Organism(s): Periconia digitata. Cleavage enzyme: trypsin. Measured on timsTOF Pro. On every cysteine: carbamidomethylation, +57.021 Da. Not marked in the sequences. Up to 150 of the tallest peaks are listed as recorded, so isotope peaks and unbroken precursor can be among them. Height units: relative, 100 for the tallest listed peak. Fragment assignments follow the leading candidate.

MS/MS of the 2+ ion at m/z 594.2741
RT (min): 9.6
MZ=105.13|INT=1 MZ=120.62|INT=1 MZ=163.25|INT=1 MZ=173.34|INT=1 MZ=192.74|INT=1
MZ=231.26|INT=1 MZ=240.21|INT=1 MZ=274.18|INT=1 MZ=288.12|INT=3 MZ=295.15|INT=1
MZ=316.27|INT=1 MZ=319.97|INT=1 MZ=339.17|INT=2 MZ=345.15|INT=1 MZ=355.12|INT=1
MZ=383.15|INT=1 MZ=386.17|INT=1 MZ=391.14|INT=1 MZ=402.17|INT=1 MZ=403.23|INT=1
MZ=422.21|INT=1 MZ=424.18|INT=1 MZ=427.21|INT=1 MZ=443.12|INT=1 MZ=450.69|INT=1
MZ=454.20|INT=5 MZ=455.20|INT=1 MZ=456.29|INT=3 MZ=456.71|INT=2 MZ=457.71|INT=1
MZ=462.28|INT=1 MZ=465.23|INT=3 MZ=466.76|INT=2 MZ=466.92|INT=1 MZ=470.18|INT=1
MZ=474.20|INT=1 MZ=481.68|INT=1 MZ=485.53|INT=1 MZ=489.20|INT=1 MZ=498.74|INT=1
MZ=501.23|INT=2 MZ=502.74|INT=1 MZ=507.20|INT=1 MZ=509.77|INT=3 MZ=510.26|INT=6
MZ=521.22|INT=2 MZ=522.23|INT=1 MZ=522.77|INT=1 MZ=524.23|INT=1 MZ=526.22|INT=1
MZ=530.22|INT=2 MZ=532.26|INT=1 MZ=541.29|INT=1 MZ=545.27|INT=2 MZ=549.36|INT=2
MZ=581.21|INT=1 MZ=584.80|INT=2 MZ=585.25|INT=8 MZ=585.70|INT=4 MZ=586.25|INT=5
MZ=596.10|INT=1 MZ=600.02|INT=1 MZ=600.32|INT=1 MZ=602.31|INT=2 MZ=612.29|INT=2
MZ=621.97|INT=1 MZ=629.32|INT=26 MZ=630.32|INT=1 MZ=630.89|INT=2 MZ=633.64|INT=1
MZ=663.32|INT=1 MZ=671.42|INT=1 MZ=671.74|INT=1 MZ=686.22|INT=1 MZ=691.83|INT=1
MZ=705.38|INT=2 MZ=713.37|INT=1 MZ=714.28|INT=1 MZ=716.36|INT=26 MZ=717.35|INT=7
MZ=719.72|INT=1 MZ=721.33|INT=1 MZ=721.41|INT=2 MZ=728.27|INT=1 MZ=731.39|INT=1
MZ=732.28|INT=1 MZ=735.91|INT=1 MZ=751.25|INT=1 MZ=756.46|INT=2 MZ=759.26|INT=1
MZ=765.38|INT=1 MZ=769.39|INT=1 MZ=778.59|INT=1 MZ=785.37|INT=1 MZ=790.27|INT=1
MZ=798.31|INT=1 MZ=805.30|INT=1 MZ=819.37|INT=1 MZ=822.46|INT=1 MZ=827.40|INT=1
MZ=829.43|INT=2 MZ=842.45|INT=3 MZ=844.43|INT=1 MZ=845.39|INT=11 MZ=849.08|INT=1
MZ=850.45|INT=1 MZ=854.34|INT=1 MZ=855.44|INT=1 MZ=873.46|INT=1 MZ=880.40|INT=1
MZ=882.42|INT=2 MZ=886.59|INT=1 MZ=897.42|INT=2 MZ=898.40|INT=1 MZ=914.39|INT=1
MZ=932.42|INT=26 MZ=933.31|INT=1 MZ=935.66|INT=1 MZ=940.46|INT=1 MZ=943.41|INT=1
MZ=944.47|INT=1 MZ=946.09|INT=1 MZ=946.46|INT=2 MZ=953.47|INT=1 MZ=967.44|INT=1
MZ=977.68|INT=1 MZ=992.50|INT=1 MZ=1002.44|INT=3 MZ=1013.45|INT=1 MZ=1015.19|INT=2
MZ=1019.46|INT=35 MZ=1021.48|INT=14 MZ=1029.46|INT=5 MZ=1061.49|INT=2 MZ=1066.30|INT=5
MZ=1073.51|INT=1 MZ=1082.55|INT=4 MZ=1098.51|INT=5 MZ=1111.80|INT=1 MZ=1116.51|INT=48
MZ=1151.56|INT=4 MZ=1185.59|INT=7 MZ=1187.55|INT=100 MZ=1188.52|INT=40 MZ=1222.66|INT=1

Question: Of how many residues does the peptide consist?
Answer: The peptide has 11 residues.

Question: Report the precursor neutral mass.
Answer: A neutral mass of 1186.534 Da follows from (m/z − 1.00728) × 2.

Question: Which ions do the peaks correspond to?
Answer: 274.18: y2, 391.14: internal-SSES, 403.23: y3, 454.20: b5-H2O, 501.23: y9-H2O++, 532.26: y4, 585.25: internal-PSSESP, 586.25: internal-PSSESP iso1, 612.29: y5-NH3, 629.32: y5, 716.36: y6, 717.35: y6 iso1, 827.40: y7-H2O, 845.39: y7, 914.39: b9, 932.42: y8, 1002.44: y9-NH3, 1013.45: b10, 1019.46: y9, 1098.51: y10-H2O, 1116.51: y10, 1187.55: parent

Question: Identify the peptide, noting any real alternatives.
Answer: APSSESPEEVR
Probability correct: 99%